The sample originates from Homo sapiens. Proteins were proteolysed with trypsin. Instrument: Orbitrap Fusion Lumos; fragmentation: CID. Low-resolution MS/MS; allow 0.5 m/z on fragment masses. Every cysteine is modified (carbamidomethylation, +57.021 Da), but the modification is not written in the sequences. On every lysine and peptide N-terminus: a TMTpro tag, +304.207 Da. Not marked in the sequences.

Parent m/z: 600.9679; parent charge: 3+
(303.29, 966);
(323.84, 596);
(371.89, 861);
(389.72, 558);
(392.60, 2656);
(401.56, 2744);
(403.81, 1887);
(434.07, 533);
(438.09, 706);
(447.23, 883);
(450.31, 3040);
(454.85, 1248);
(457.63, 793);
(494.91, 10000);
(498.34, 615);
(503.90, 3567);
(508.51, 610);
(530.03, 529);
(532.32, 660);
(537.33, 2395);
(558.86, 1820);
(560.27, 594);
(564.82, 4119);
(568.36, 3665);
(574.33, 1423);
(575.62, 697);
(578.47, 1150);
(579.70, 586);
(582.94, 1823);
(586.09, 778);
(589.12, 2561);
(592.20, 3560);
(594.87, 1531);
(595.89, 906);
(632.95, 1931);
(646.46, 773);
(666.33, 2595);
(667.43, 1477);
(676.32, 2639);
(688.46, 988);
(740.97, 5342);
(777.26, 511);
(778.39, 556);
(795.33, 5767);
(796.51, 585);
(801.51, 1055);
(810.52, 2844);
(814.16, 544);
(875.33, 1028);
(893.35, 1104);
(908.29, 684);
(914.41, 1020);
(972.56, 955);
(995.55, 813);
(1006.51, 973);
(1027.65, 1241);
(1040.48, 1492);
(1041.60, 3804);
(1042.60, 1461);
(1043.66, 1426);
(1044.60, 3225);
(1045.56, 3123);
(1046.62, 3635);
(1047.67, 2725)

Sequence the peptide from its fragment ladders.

The neutral mass of the precursor (m/z 600.9679, 3+) is 1799.882 Da.

Here is the y series, read from the C-terminus and starting from water plus a proton (19.018):
y2 303.29: +284.27 = a gap, perhaps F + H, or H + M(+15.99), or Q + R
y3 450.31: +147.02 = F
y4 537.33: +87.02 = S
y5 666.33: +129.00 = E
y6 795.33: +129.00 = E
y7 908.29: +112.96 = L/I
y8 995.55: +87.26 = S
Gap from the last y ion to MH+: 805.34 = an unassigned stretch

b series, N-terminal residue first, counted from a proton (1.007):
b2 532.32: +531.31 = a gap, perhaps A + R, or L/I + N, or Q + V, after taking off the terminal +304.21
b3 646.46: +114.14 = N
b5 893.35: +246.89 = a gap, perhaps C(+57.02) + S
b6 1006.51: +113.16 = L/I

Joining the ladders at b 646.46 and y 995.55: 159.89 = C(+57.02)

Reading, N- to C-terminus: <531.31>NCSLEESF<284.27> (unresolved stretches are given as masses). I and L are not distinguished.

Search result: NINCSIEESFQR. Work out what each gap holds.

531.31 = [TMTpro]-NI (calculated 531.334)
284.27 = QR (calculated 284.160)
Peptide mass: 1799.880 Da (calculated).

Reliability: 0.99
What each peak is: 303.29 y2, 450.31 y3, 537.33 y4, 666.33 y5, 795.33 y6, 908.29 y7, 454.85 y7²⁺, 995.55 y8, 498.34 y8²⁺, 578.47 y9²⁺, 532.32 b2, 646.46 b3, 893.35 b5, 1006.51 b6, 503.90 b6²⁺, 568.36 b7²⁺, 632.95 b8²⁺, 676.32 b9²⁺, 814.16 b11²⁺, 494.91 b6-H2O²⁺, 740.97 b10-H2O²⁺, 667.43 y5+i, 796.51 y6+i